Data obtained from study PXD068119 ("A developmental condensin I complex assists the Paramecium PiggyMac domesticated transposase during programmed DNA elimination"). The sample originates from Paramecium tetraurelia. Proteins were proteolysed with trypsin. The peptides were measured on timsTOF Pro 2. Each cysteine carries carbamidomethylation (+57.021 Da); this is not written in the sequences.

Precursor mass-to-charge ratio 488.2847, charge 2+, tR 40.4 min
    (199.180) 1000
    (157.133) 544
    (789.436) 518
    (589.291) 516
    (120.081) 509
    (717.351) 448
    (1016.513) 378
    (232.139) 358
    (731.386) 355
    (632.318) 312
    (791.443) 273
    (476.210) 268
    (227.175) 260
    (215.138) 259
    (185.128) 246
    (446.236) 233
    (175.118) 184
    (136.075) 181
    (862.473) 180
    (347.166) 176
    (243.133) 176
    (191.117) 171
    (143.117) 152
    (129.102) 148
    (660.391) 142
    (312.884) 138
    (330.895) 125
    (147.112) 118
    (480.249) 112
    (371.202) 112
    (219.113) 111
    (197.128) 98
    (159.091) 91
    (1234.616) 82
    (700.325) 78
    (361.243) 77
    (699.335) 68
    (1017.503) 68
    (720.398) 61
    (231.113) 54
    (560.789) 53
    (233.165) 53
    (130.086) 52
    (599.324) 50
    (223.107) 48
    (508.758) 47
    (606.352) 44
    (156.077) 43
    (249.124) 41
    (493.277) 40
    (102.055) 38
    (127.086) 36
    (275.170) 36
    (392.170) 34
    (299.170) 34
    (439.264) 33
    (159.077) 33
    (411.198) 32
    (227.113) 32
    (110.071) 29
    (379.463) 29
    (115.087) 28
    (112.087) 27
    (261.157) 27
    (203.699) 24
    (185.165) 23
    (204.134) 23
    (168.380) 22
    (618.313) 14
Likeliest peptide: IAANLFAQK (secure)
Molecular formula: C45H74N12O12 | Theoretical neutral mass: 974.5549 Da | Mass error: -0.1 ppm | Matched intensity: 24% | Bond coverage: 7 of 8 | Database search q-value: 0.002 | Neutral mass: 974.555 Da | Order not shown by the fragments: F6-A7
Fragment assignments: immonium F 120.081; y1-H2O 129.102; y1-NH3 130.086; y1 147.112; a2 157.133; b2 185.128; y2 275.170; int ANL 299.170; int ANLF 446.236; y4 493.277; y5 606.352; y6 720.398; y7 791.443; y8 862.473